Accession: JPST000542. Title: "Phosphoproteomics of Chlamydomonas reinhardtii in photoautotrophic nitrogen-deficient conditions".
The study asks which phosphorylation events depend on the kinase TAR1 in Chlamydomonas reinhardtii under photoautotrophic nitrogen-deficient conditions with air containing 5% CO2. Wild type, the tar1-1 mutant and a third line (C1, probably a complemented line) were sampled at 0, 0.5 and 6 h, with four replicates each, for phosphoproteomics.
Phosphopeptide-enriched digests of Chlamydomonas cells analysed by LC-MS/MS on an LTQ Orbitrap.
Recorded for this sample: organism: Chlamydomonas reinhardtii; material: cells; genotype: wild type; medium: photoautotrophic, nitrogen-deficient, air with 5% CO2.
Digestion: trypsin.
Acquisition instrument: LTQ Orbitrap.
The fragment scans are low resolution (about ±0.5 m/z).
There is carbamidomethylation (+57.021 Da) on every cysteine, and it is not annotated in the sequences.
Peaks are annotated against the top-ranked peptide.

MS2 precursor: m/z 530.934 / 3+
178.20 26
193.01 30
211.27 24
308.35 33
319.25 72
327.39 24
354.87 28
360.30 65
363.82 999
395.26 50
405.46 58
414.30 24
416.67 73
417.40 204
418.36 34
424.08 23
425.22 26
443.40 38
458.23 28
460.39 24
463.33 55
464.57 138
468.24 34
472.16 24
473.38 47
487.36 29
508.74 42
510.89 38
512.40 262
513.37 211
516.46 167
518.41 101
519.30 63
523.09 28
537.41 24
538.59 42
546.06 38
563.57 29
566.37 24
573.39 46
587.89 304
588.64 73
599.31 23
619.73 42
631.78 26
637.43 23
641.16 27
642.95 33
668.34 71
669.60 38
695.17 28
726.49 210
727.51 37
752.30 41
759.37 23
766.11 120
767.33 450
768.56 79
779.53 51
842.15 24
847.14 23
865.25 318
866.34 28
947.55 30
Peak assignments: y3 (360.30), y4 (417.40), y5 (516.46), y7 (726.49), y7++ (363.82), b7 (766.11), b8 (865.25), b11++ (587.89), b7-H3PO4 (668.34), b8-H3PO4 (767.33), y4 13C (418.36), y7 13C (727.51), b8 13C (866.34)
Top candidate: IS[Phospho]DADALVPLVGQGR
Conf.: 0.90
PTMs: phosphorylation on S2
Chemical formula: C65H112N19O25P
Intensity explained: 55%
Backbone bonds with an ion: 5 of 14
Observed mass: 1589.780 Da